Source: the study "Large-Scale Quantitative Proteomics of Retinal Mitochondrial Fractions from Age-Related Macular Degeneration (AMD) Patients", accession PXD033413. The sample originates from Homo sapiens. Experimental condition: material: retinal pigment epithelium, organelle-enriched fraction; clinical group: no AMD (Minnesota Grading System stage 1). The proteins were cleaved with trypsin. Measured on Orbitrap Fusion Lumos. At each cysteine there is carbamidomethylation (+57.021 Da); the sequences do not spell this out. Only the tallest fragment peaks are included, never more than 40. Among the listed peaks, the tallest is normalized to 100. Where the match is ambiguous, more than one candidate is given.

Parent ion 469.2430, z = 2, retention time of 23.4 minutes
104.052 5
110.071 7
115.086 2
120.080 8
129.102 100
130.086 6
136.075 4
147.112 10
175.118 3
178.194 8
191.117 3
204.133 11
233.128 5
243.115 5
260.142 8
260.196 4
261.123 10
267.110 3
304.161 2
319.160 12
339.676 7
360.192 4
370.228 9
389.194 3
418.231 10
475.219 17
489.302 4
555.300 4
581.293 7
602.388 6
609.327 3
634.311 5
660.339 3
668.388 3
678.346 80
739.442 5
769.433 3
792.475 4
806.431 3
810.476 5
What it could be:
#1 MKPYVDGK (firm, 99%)
Formula: C42H68N10O12S
Explained intensity: 77%
Backbone bonds with an ion: 7 of 7
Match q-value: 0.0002
Source protein: Spectrin alpha chain, non-erythrocytic 1 (SPTAN1, Q13813)
Location: 2445-2452
Species: Homo sapiens
Measured neutral mass: 936.471 Da
Residues the ladder does not order: none
Explained peaks: 104.052 is M immonium; 129.102 is y1-H2O; 130.086 is y1-NH3; 136.075 is Y immonium; 147.112 is y1; 204.133 is y2; 233.128 is int PY-CO; 243.115 is b2-NH3; 260.142 is b2; 261.123 is int PY; 319.160 is y3; 339.676 is y6++; 360.192 is int PYV; 418.231 is y4; 475.219 is int PYVD; 581.293 is y5; 660.339 is y6-H2O; 678.346 is y6; 806.431 is y7